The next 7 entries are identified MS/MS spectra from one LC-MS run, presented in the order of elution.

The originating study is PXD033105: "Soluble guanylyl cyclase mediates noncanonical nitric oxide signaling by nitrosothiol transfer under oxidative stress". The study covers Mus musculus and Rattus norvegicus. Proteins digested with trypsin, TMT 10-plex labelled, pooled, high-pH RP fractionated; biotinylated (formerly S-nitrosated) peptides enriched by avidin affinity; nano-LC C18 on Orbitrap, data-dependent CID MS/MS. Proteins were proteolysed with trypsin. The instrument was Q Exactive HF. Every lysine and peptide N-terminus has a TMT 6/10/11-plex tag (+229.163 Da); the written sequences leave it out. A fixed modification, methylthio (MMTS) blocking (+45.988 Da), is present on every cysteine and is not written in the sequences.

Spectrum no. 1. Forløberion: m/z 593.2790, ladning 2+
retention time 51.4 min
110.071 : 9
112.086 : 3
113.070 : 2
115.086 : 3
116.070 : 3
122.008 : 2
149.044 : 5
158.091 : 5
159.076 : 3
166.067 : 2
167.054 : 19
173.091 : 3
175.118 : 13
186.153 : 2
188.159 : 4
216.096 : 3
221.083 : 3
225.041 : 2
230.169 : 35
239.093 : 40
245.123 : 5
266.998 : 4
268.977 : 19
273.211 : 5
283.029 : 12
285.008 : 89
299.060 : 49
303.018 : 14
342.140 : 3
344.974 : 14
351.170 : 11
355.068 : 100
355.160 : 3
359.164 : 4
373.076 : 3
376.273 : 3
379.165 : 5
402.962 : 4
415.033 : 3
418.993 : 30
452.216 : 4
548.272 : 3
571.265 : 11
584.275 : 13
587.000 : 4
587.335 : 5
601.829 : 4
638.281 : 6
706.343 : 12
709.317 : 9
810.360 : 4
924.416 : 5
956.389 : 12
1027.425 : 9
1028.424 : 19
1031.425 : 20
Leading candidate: CTGTATNSR - strong, 90%
Error: -3.9 ppm
Intensity explained: 19%
Annotated peaks:
175.118,y1
548.272,y5
706.343,y7
379.165,b1
638.281,b4
709.317,b5
810.360,b6
158.091,y1-NH3
245.123,y2-NH3
359.164,y3-NH3
351.170,a1
452.216,a2
584.275,p-H2O++
112.086,immonium R-NH3
230.169,tag ion

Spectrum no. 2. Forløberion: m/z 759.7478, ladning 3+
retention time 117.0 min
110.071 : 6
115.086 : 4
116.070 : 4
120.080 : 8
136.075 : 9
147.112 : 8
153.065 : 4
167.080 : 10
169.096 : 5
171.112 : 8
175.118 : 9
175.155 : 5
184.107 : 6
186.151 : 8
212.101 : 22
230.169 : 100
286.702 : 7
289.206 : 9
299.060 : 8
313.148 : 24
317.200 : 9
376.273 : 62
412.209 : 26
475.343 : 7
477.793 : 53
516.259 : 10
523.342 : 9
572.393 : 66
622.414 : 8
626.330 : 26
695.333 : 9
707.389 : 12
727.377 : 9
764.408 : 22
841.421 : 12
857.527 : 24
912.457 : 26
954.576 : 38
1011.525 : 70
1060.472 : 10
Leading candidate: SPPDQSAVPNTPPSTPVK - very strong, 99%
Error: -8.9 ppm
Intensity explained: 74%
Annotated peaks:
376.273,y1
475.343,y2
572.393,y3
286.702,y3++
857.527,y6
954.576,y7
477.793,y7++
317.200,b1
626.330,b4
841.421,b6
912.457,b7
1011.525,b8
289.206,a1
171.112,int(AV)
184.107,int(PN-CO)
212.101,int(PN)
313.148,int(PNT)
230.169,tag ion

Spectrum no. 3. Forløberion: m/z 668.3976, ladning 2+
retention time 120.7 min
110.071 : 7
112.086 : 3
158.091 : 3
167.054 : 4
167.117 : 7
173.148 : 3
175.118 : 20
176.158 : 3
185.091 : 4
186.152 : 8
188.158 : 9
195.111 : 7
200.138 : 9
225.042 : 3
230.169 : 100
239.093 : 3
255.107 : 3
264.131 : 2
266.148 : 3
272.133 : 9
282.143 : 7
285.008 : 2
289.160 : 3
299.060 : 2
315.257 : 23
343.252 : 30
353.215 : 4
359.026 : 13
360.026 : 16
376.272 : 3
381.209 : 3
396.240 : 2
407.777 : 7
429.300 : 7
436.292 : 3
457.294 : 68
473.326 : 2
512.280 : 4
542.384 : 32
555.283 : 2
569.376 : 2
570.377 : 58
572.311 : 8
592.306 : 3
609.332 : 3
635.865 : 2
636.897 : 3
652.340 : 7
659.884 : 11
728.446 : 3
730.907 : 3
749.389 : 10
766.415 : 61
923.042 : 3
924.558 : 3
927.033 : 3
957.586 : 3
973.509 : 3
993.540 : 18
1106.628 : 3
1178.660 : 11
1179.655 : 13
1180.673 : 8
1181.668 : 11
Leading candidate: INIPPPSVNR - very strong, 99%
Error: -5.0 ppm
Intensity explained: 73%
Annotated peaks:
175.118,y1
289.160,y2
572.311,y5
766.415,y7
993.540,y9
343.252,b1
457.294,b2
570.377,b3
158.091,y1-NH3
272.133,y2-NH3
555.283,y5-NH3
652.340,y6-NH3
749.389,y7-NH3
315.257,a1
429.300,a2
542.384,a3
659.884,p-NH3++
167.117,int(PP-CO)
185.091,int(PS)
195.111,int(PP)
264.131,int(PPS-H2O)
282.143,int(PPS)
381.209,int(PPSV)
592.306,int(PPPSVN)
112.086,immonium R-NH3
230.169,tag ion

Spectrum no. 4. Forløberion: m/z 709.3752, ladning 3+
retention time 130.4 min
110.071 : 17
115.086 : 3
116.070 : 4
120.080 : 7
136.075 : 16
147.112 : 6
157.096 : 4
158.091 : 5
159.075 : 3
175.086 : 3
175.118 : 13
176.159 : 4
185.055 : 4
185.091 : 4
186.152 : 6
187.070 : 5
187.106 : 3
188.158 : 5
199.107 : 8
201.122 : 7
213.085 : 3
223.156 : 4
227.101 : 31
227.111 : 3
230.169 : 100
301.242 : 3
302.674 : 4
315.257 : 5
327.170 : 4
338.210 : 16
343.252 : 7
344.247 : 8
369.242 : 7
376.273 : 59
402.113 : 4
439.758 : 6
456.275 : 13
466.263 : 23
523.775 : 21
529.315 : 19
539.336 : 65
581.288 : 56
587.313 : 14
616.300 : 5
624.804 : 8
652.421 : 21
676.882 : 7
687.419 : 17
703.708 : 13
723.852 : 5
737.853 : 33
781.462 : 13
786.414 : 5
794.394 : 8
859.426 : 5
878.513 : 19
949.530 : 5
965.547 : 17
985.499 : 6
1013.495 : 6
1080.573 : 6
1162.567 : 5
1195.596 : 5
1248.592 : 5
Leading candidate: RSMVLDDDSPEIYK - very strong, 99%
Error: -4.4 ppm
Intensity explained: 69%
Annotated peaks:
376.273,y1
539.336,y2
652.421,y3
781.462,y4
878.513,y5
439.758,y5++
965.547,y6
1080.573,y7
1195.596,y8
302.674,b3++
466.263,b6++
523.775,b7++
581.288,b8++
1248.592,b9
624.804,b9++
737.853,b11++
794.394,b12++
456.275,b2-NH3
587.313,b3-NH3
157.096,int(SP-CO)
185.091,int(SP)
199.107,int(PE-CO)
227.101,int(PE)
136.075,immonium Y
230.169,tag ion

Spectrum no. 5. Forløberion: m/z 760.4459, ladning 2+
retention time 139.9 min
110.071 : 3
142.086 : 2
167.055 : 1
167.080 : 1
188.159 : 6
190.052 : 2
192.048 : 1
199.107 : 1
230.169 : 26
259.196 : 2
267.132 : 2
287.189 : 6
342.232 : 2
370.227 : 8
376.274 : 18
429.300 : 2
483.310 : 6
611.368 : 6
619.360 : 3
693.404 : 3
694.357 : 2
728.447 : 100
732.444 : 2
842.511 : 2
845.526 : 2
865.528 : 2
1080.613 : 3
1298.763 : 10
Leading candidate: GM[+15.9949]LQLLQDK - strong, 90%
Error: -4.8 ppm
Intensity explained: 79%
Annotated peaks:
376.274,y1
619.360,y3
732.444,y4
845.526,y5
287.189,b1
370.227,b2-CH4SO
483.310,b3-CH4SO
611.368,b4-CH4SO
259.196,a1
728.447,p-CH4SO++
230.169,tag ion

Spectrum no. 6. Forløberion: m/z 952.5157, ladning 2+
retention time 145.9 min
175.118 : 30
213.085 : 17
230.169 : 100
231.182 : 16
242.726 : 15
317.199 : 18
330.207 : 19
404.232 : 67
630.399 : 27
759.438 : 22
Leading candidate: SSLIETGQGAEGGLSLR - strong, 90%
Error: -2.4 ppm
Intensity explained: 80%
Annotated peaks:
175.118,y1
317.199,b1
404.232,b2
630.399,b4
759.438,b5
230.169,tag ion

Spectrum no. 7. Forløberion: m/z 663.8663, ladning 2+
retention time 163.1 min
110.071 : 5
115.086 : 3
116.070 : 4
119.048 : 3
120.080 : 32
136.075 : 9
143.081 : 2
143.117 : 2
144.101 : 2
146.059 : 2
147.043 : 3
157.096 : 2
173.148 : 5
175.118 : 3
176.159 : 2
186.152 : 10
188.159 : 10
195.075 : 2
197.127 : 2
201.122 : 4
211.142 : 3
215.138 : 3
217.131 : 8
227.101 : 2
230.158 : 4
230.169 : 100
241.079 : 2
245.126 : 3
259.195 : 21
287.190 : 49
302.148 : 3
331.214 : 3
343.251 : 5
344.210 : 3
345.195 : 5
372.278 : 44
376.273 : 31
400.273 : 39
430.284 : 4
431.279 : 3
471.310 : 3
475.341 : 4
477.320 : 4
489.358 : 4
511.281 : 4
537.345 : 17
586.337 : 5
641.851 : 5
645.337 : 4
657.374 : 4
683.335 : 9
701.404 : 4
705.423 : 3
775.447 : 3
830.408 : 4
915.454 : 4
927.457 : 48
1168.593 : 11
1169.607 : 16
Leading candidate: GLPFGCTK - very strong, 99%
Error: -4.6 ppm
Intensity explained: 67%
Annotated peaks:
376.273,y1
477.320,y2
683.335,y4
830.408,y5
927.457,y6
287.190,b1
400.273,b2
259.195,a1
372.278,a2
211.142,int(LP)
217.131,int(PF-CO)
245.126,int(PF)
302.148,int(PFG)
120.080,immonium F
230.169,tag ion